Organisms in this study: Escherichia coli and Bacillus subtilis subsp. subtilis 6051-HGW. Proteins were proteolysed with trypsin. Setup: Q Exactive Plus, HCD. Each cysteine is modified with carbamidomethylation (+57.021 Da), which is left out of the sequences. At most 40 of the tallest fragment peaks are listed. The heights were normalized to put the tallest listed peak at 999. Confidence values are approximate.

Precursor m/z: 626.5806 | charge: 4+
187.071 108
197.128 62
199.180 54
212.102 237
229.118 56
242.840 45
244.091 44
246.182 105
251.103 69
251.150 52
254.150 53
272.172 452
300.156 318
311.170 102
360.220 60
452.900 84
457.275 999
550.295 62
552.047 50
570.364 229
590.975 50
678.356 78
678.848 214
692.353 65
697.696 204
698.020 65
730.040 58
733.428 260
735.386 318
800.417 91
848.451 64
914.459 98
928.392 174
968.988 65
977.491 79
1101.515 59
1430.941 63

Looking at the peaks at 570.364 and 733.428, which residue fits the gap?
Difference 163.064, in line with tyrosine (Y) (residue mass 163.063).

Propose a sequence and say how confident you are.
ADLIHQINELHENKDYLPNVK
Match confidence: confident
Runners-up: none

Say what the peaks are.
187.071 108 b2
197.128 62 ?
199.180 54 ?
212.102 237 internal PN
229.118 56 internal DL
242.840 45 ?
244.091 44 internal NE
246.182 105 y2
251.103 69 ?
251.150 52 internal IH
254.150 53 ?
272.172 452 ?
300.156 318 b3
311.170 102 internal PNV
360.220 60 y3
452.900 84 y11 3+
457.275 999 y4
550.295 62 b5
552.047 50 ?
570.364 229 y5
590.975 50 b15 3+
678.356 78 b6
678.848 214 y11 2+
692.353 65 ?
697.696 204 y17 3+
698.020 65 ?
730.040 58 ?
733.428 260 y6
735.386 318 y12 2+
800.417 91 ?
848.451 64 y7
914.459 98 ?
928.392 174 ?
968.988 65 y16-NH3 2+
977.491 79 y16 2+
1101.515 59 ?
1430.941 63 ?